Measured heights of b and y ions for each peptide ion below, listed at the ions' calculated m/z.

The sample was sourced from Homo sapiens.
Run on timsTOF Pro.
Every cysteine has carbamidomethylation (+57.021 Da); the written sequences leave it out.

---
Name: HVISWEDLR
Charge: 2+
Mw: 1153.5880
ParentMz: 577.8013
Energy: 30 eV
peaks:
- [237.135, 100, "b2"]
- [288.203, 24, "y2"]
- [350.219, 41, "b3"]
- [403.230, 76, "y3"]
- [532.273, 52, "y4"]
- [718.352, 51, "y5"]
- [805.384, 12, "y6"]
- [867.400, 48, "b7"]
- [918.468, 90, "y7"]
- [1017.536, 52, "y8"]

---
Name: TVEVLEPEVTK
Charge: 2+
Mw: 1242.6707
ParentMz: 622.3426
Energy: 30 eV
peaks:
- [201.123, 47, "b2"]
- [330.166, 59, "b3"]
- [347.229, 45, "y3"]
- [429.234, 32, "b4"]
- [573.324, 48, "y5"]
- [671.361, 11, "b6"]
- [702.367, 23, "y6"]
- [815.451, 59, "y7"]
- [897.456, 24, "b8"]
- [914.519, 13, "y8"]
- [1043.562, 100, "y9"]
- [1097.573, 17, "b10"]
- [1142.630, 21, "y10"]

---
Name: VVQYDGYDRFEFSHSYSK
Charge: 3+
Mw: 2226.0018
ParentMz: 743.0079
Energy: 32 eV
peaks:
- [327.203, 26, "b3"]
- [484.240, 23, "y4"]
- [490.266, 53, "b4"]
- [605.293, 29, "b5"]
- [622.291, 19, "b10²⁺"]
- [701.823, 22, "y11²⁺"]
- [708.331, 38, "y6"]
- [811.865, 21, "y13²⁺"]
- [855.400, 11, "y7"]
- [869.379, 38, "y14²⁺"]
- [950.910, 100, "y15²⁺"]
- [1014.940, 45, "y16²⁺"]
- [1064.474, 50, "y17²⁺"]

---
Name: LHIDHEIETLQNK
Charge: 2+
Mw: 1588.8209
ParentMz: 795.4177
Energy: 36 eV
peaks:
- [251.150, 100, "b2"]
- [364.234, 95, "b3"]
- [389.214, 93, "y3"]
- [479.261, 43, "b4"]
- [502.298, 41, "y4"]
- [603.346, 80, "y5"]
- [732.389, 21, "y6"]
- [745.363, 39, "b6"]
- [845.473, 16, "y7"]
- [858.447, 36, "b7"]
- [987.489, 36, "b8"]
- [1088.537, 55, "b9"]
- [1111.574, 77, "y9"]
- [1201.621, 16, "b10"]
- [1226.601, 20, "y10"]
- [1329.680, 86, "b11"]

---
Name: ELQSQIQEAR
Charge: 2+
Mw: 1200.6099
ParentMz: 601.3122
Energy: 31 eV
peaks:
- [246.156, 42, "y2"]
- [375.199, 49, "y3"]
- [458.225, 24, "b4"]
- [503.257, 40, "y4"]
- [616.341, 29, "y5"]
- [699.367, 76, "b6"]
- [744.400, 23, "y6"]
- [831.432, 48, "y7"]
- [959.490, 100, "y8"]

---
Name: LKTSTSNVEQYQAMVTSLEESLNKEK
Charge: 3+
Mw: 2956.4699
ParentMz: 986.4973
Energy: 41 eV
peaks:
- [588.809, 60, "y10²⁺"]
- [754.387, 86, "y13²⁺"]
- [847.452, 100, "y7"]
- [1064.017, 43, "y18²⁺"]
- [1088.558, 48, "b10"]
- [1089.579, 12, "y9"]
- [1176.611, 48, "y10"]
- [1251.622, 25, "b11"]
- [1277.658, 73, "y11"]
- [1358.653, 35, "y24²⁺"]

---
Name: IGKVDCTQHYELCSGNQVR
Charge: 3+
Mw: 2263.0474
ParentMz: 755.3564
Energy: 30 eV
peaks:
- [299.208, 10, "b3"]
- [402.246, 26, "y3"]
- [410.690, 58, "y7²⁺"]
- [520.253, 65, "b9²⁺"]
- [573.310, 23, "y5"]
- [601.785, 75, "b10²⁺"]
- [660.342, 89, "y6"]
- [666.306, 56, "b11²⁺"]
- [673.334, 60, "b6"]
- [681.815, 41, "y11²⁺"]
- [722.848, 52, "b12²⁺"]
- [745.844, 90, "y12²⁺"]
- [802.863, 100, "b13²⁺"]
- [820.373, 39, "y7"]
- [874.890, 27, "b15²⁺"]
- [876.383, 12, "y14²⁺"]
- [933.457, 10, "y8"]
- [933.897, 30, "y15²⁺"]
- [983.431, 97, "y16²⁺"]
- [1039.499, 51, "b9"]
- [1045.475, 57, "b18²⁺"]
- [1062.500, 10, "y9"]
- [1075.989, 25, "y18²⁺"]
- [1202.562, 12, "b10"]
- [1225.563, 10, "y10"]
- [1362.622, 16, "y11"]

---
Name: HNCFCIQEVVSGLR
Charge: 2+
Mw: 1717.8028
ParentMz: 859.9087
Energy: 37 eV
peaks:
- [252.109, 21, "b2"]
- [345.224, 42, "y3"]
- [412.140, 43, "b3"]
- [432.257, 38, "y4"]
- [531.325, 22, "y5"]
- [559.208, 100, "b4"]
- [630.393, 9, "y6"]
- [719.239, 21, "b5"]
- [759.436, 37, "y7"]
- [832.323, 42, "b6"]
- [887.495, 12, "y8"]
- [960.381, 25, "b7"]
- [1000.579, 48, "y9"]
- [1089.424, 25, "b8"]
- [1160.609, 11, "y10"]
- [1188.492, 45, "b9"]
- [1287.561, 22, "b10"]
- [1307.678, 37, "y11"]
- [1374.593, 9, "b11"]
- [1467.708, 29, "y12"]
- [1581.751, 38, "y13"]

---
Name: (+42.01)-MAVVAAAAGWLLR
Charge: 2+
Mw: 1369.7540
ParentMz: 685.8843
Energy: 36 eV
peaks:
- [443.232, 72, "b4"]
- [514.269, 68, "b5"]
- [585.307, 18, "b6"]
- [644.388, 100, "y5"]
- [656.344, 100, "b7"]
- [715.425, 18, "y6"]
- [727.381, 47, "b8"]
- [786.462, 53, "y7"]
- [857.499, 35, "y8"]
- [928.536, 70, "y9"]

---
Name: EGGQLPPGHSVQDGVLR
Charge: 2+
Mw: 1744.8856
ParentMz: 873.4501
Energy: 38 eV
peaks:
- [372.151, 85, "b4"]
- [444.293, 27, "y4"]
- [485.235, 96, "b5"]
- [582.288, 28, "b6"]
- [736.362, 36, "b8"]
- [873.421, 72, "b9"]
- [873.479, 96, "y8"]
- [960.453, 26, "b10"]
- [1010.538, 100, "y9"]
- [1067.559, 89, "y10"]
- [1164.612, 37, "y11"]
- [1261.665, 14, "y12"]
- [1302.607, 27, "b13"]